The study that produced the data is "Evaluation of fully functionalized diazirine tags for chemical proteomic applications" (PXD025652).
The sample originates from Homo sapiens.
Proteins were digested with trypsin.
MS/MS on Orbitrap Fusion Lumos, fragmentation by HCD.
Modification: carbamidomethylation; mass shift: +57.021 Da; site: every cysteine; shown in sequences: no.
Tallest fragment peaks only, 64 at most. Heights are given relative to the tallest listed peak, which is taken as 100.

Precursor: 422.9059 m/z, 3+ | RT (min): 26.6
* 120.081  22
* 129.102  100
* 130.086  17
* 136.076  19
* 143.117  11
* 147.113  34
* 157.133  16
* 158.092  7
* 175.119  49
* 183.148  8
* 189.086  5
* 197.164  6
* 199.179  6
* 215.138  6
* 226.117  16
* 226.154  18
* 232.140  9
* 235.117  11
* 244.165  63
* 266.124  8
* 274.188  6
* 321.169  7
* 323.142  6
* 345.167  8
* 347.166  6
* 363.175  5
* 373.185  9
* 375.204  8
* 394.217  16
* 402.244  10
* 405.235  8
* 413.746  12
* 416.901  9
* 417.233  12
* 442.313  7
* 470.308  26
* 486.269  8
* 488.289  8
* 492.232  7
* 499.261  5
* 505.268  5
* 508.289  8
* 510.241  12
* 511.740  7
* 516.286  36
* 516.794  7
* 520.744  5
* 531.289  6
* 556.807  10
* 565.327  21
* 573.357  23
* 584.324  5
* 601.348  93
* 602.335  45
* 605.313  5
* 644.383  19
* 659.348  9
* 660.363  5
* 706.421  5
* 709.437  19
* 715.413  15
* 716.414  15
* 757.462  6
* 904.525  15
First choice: HPQFLKNQVR, 99%
Modified residues: none | Molecular formula: C57H91N19O14 | Theoretical neutral mass: 1265.6993 Da | Precursor error: -2.7 ppm | Intensity explained: 30% | Source protein: Lathosterol oxidase (SC5D, O75845) | Organism: Homo sapiens | Measured neutral mass: 1265.696 Da | Stretches of unproven order: none
Fragment matches:
* 120.081 = imm F
* 158.092 = y1-NH3
* 175.119 = y1
* 235.117 = b2
* 274.188 = y2
* 345.167 = b3-H2O
* 363.175 = b3
* 373.185 = internal-PQF
* 402.244 = y3
* 416.901 = precursor-H2O+++
* 417.233 = precursor-NH3+++
* 486.269 = internal-PQFL
* 492.232 = b4-H2O
* 499.261 = y4-NH3
* 508.289 = y8-NH3++
* 510.241 = b4
* 516.286 = y4
* 516.794 = y8++
* 556.807 = y9-NH3++
* 565.327 = y9++
* 605.313 = b5-H2O
* 644.383 = y5
* 757.462 = y6
* 904.525 = y7
Probable co-eluting peptide: RVTIMPK (2+, m/z 422.76): y1 147.113, y2 244.165, y3 375.204, b4 470.308, y4 488.289, b5 601.348